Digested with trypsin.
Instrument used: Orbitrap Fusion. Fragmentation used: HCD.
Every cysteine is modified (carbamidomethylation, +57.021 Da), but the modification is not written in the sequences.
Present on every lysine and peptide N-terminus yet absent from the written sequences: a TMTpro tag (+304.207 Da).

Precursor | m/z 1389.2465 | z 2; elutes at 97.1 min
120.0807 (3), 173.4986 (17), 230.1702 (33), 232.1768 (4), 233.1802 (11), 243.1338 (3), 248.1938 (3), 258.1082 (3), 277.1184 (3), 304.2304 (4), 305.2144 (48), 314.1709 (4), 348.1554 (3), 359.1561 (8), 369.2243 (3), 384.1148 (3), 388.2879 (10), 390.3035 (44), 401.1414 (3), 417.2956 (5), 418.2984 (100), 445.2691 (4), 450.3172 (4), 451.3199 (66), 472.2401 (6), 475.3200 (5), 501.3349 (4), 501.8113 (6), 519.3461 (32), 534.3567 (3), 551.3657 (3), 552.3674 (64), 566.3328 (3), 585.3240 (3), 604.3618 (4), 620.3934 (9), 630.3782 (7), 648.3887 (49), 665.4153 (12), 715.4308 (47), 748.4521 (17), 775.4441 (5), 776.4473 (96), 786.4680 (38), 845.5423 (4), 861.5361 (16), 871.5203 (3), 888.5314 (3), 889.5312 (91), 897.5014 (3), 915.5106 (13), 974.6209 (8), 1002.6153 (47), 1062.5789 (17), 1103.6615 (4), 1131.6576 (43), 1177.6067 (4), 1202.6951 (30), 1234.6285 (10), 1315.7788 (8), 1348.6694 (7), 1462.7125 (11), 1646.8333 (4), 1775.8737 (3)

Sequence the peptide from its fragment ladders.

For the precursor at m/z 1389.2465 in charge state 2+, the neutral mass is 2776.478 Da.

y ions: C-terminus first, starting mass water plus a proton (19.018):
y1 451.3199: +432.3021 = K(+304.21)
y2 552.3674: +101.0475 = T
y3 715.4308: +163.0634 = Y
y4 786.4680: +71.0372 = A
y5 915.5106: +129.0426 = E
y6 1062.5789: +147.0683 = F
y7 1177.6067: +115.0278 = D
y8 1234.6285: +57.0218 = G
y9 1348.6694: +114.0409 = N
y10 1462.7125: +114.0431 = N
y12 1646.8333: +184.1208 = perhaps A + L/I (order unknown)
y13 1775.8737: +129.0404 = E
Step from the final y ion to the whole peptide (MH+): 1001.61 = residues not identified by this step

In the b series, reading runs from the N-terminus and begins at a proton (1.007):
b1 418.2984: +417.2911 = L/I with the terminal +304.21
b2 519.3461: +101.0477 = T
b3 648.3887: +129.0426 = E
b4 776.4473: +128.0586 = Q
b5 889.5312: +113.0839 = L/I
b6 1002.6153: +113.0841 = L/I
b7 1131.6576: +129.0423 = E
b8 1202.6951: +71.0375 = A
b9 1315.7788: +113.0837 = L/I

The peptide matched here is ITEQLIEAINNGDFEAYTK; its mass is calculated as 2776.478 Da. The masses do not tell L from I, so that choice is not read from the ladders.

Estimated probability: 0.99
Labelled peaks: y1+ at 451.3199 | y2+ at 552.3674 | y3+ at 715.4308 | y4+ at 786.4680 | y5+ at 915.5106 | y6+ at 1062.5789 | y7+ at 1177.6067 | y8+ at 1234.6285 | y9+ at 1348.6694 | y10+ at 1462.7125 | y12+ at 1646.8333 | y13+ at 1775.8737 | b1+ at 418.2984 | b2+ at 519.3461 | b3+ at 648.3887 | b4+ at 776.4473 | b5+ at 889.5312 | b6+ at 1002.6153 | b7+ at 1131.6576 | b8+ at 1202.6951 | b9+ at 1315.7788 | y2-H2O+ at 534.3567 | y5-H2O+ at 897.5014 | b2-H2O+ at 501.3349 | b3-H2O+ at 630.3782 | b5-H2O+ at 871.5203 | a1+ at 390.3035 | a3+ at 620.3934 | a4+ at 748.4521 | a5+ at 861.5361 | a6+ at 974.6209 | a7+ at 1103.6615 | internal IE at 243.1338 | internal EQ at 258.1082 | internal FE at 277.1184 | internal IEA at 314.1709 | internal FEA at 348.1554 | internal TEQ at 359.1561 | internal NNGD at 401.1414 | internal TEQL at 472.2401 | F immonium at 120.0807 | tag ion at 305.2144